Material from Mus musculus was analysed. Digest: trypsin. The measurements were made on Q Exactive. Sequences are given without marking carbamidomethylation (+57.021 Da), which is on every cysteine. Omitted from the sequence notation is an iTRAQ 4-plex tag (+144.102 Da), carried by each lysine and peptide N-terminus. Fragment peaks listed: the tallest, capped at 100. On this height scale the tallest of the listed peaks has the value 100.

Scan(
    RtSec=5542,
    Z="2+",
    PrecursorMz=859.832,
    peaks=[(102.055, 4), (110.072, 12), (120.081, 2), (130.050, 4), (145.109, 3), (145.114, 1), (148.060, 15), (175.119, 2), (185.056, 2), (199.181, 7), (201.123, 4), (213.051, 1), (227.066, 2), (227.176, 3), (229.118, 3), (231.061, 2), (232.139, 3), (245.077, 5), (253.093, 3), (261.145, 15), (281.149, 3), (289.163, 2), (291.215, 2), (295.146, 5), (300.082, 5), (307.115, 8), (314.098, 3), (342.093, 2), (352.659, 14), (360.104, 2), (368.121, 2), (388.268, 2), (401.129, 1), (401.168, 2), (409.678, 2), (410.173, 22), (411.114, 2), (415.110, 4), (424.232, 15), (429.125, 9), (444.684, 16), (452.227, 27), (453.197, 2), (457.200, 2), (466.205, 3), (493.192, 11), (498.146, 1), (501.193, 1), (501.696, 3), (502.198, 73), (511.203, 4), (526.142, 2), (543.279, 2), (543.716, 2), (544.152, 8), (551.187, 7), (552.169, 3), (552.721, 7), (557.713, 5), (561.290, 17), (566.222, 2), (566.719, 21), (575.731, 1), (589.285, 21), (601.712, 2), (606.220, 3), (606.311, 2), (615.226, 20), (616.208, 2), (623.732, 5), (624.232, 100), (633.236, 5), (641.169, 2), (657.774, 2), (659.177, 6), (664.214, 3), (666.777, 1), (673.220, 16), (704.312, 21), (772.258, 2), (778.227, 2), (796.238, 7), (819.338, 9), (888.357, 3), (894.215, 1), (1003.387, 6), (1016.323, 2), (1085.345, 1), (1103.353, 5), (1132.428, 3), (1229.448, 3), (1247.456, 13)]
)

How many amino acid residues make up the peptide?
It has 13 residues.

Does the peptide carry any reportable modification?
Yes. On the peptide: phosphorylation on S7.

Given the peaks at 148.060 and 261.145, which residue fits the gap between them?
Measured gap 113.085 versus residue mass 113.084: a match to leucine or isoleucine (L/I).

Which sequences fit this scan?
SGYHDDS[+79.9663]DEDLLE
Match probability: 99%

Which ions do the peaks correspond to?
102.055 imm(E)
110.072 imm(H)
130.050 y(1)-H2O
145.109 cleaved tag
148.060 y(1)
199.181 int LL-CO
201.123 int DL-CO
227.066 int DE-H2O
227.176 int LL
229.118 int DL
231.061 int DD
232.139 b(1)
245.077 int DE
253.093 int HD
261.145 y(2)
289.163 b(2)
342.093 int DED-H2O
360.104 int DED
368.121 int HDD
401.168 b(6)-H2O++
410.173 b(6)++
424.232 a(3)
444.684 b(7)-H3PO4++
452.227 b(3)
502.198 b(8)-H3PO4++
551.187 b(8)++
561.290 a(4)
566.719 b(9)-H3PO4++
589.285 b(4)
624.232 b(10)-H3PO4++
664.214 b(10)-H2O++
673.220 b(10)++
704.312 b(5)
819.338 b(6)
888.357 b(7)-H3PO4
1003.387 b(8)-H3PO4
1132.428 b(9)-H3PO4
1247.456 b(10)-H3PO4